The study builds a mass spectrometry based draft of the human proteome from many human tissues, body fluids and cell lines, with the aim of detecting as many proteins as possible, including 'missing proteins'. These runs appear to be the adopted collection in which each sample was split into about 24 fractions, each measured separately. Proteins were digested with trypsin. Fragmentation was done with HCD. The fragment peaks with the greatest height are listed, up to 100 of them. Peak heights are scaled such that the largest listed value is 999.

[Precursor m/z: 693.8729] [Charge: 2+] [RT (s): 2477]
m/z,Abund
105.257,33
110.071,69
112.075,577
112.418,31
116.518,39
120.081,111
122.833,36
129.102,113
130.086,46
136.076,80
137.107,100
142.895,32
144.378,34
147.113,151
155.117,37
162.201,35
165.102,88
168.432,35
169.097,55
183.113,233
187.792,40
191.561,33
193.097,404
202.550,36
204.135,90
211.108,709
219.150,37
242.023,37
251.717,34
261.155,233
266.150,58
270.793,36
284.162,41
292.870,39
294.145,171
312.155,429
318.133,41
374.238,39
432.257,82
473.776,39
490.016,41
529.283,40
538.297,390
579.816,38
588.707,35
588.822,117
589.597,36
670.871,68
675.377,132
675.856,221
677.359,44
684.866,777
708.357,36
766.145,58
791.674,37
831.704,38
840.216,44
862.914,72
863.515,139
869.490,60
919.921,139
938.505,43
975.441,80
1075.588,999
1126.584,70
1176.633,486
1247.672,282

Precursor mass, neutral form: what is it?
(m/z − 1.00728) × 2 = 1385.731 Da.

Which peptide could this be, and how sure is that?
(+42.01)-PATPDFRSVLGGK
Confidence: confident
Runners-up: nothing close

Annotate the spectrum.
112.075 is a1, 120.081 is imm. F, 129.102 is y1-H2O, 130.086 is y1-NH3, 147.113 is y1, 183.113 is a2, 193.097 is b2-H2O, 204.135 is y2, 211.108 is b2, 261.155 is y3, 284.162 is a3, 294.145 is b3-H2O, 312.155 is b3, 374.238 is y4, 432.257 is y8++, 538.297 is y10++, 579.816 is y11-H2O++, 588.822 is y11++, 684.866 is precursor-H2O++, 863.515 is y8, 1075.588 is y10, 1126.584 is b10, 1176.633 is y11, 1247.672 is y12